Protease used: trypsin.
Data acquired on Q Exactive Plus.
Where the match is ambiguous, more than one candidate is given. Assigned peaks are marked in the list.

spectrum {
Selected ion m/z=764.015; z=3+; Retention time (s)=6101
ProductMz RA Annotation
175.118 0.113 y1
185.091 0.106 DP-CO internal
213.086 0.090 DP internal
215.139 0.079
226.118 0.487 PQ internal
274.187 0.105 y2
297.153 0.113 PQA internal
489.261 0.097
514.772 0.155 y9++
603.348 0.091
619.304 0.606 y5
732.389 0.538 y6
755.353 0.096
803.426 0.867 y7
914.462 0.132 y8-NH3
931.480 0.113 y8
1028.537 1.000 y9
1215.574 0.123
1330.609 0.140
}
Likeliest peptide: VSTDGAEDGDSLDPQALSEEVR
Confidence in the match: highly likely
Molecular formula: C92H148N26O42
Calculated monoisotopic mass: 2289.0244 Da
Matched intensity: 88%
Order not shown by the fragments: V1-D13, S18-E20